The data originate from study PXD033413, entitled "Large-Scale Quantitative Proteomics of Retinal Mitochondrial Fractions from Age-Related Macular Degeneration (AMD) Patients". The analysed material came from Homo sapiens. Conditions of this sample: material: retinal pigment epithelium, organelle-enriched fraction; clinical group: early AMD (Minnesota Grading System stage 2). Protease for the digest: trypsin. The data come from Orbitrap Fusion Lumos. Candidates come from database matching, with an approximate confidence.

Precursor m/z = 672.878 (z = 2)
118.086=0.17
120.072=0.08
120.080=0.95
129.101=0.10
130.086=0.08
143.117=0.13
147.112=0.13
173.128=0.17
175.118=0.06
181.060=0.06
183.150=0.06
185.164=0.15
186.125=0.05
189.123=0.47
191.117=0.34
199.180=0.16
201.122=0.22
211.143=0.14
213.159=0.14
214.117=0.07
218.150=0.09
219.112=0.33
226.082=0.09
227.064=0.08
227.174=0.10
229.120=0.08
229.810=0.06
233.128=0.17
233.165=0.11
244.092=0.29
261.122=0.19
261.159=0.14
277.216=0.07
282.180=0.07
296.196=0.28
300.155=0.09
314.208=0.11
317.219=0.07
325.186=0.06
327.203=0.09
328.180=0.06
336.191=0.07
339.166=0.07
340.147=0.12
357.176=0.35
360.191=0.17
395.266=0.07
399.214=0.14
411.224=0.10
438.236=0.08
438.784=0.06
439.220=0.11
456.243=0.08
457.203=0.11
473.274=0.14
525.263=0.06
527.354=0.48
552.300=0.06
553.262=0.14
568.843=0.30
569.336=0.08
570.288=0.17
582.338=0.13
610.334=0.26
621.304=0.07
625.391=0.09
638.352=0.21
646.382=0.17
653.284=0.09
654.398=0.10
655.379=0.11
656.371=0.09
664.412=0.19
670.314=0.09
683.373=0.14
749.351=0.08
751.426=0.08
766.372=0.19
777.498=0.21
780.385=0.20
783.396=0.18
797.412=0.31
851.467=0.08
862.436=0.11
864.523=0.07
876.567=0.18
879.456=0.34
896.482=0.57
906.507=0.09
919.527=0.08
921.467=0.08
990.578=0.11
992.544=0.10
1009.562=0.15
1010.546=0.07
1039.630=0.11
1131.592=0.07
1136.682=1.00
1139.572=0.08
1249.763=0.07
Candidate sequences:
1. LIDNNINVIFAV, very high, 99%
Formula: C62H101N15O18
Monoisotopic mass: 1343.7449 Da
Matched intensity: 30%
Bond coverage: 9 of 11
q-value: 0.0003
Protein match: Integrin beta-8 (ITGB8, P26012)
Residues: 332-343
Species: Homo sapiens
Observed mass: 1343.741 Da
Residues the ladder does not order: D3-N4
Matched peaks: 120.080: imm(F), 896.482: b8, 189.123: y2, 879.456: b8-17, 797.412: b7, 780.385: b7-17, 118.086: y1, 570.288: b5, 199.180: a2, 1009.562: b9, 553.262: b5-17, 683.373: b6, 655.379: a6, 439.220: b4-17, 457.203: int IDNN, 314.208: a3, 227.174: b2, 992.544: b9-17, 327.203: int INV, 438.236: b4-18, 456.243: b4, 336.191: y3